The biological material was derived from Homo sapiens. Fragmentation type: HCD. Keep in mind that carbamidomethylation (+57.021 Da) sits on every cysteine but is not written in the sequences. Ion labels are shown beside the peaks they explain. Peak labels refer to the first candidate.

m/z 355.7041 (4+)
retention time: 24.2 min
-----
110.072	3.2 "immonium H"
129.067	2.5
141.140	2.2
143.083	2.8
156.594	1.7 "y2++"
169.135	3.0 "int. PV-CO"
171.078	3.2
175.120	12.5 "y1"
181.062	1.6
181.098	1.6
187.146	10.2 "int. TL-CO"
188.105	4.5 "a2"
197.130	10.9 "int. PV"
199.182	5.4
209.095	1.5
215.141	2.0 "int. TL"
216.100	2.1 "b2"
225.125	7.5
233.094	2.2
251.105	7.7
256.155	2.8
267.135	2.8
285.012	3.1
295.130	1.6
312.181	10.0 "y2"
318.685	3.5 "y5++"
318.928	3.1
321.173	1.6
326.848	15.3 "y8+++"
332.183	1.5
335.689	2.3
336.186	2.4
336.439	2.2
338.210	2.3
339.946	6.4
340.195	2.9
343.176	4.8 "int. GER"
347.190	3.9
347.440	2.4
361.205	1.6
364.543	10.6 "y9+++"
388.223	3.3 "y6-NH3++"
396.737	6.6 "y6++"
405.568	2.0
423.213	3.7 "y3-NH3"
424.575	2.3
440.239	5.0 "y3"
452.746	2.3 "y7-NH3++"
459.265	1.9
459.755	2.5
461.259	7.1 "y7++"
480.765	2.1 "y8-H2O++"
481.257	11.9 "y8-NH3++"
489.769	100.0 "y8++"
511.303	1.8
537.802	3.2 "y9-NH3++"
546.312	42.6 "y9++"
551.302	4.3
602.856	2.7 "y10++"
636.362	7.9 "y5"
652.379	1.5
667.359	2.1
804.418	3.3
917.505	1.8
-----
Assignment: NTLLGERPVQHR
ID confidence: 0.99
Modified residues: none
Precursor mass error: +9.2 ppm
Share of listed intensity explained: 74%
Organism: Homo sapiens
Order not shown by the fragments: N1-T2, P8-V9